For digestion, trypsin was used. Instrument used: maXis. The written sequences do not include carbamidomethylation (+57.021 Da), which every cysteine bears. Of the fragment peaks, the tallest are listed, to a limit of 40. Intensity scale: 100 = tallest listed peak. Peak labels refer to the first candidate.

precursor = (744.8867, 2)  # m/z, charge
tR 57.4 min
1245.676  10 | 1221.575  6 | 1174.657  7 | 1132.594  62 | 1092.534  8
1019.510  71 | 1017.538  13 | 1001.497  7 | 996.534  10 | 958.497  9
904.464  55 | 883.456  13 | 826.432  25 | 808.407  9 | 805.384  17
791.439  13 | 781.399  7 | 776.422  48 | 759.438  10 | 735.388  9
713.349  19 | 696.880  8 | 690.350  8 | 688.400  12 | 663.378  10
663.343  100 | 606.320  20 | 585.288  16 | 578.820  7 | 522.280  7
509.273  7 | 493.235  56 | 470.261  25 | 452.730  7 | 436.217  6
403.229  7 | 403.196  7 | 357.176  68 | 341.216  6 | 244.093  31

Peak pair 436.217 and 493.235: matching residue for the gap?
The two peaks differ by 57.018; this matches glycine (G), residue mass 57.021.

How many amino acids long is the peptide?
Residue count: 14.

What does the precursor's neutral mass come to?
It comes to 1487.759 Da, via (m/z − 1.00728) × 2.

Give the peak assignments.
244.093 -> b2, 341.216 -> int LGLG, 357.176 -> b3, 436.217 -> y4, 470.261 -> b4, 493.235 -> y5, 585.288 -> b5, 606.320 -> y6, 663.343 -> y7, 713.349 -> b6, 776.422 -> y8, 826.432 -> b7, 883.456 -> b8, 996.534 -> b9, 1001.497 -> y10-H2O, 1019.510 -> y10, 1132.594 -> y11, 1245.676 -> y12

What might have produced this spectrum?
DQILDQLGLGSSSR (99%)

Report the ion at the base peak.
The ion y7 accounts for m/z 663.343: the last 7 residues (GLGSSSR), charge 1+.

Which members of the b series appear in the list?
b2, b3, b4, b5, b6, b7, b8 and b9.

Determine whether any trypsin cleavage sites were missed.
No.

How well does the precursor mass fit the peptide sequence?
Calculated m/z: 744.8863; error: +0.6 ppm.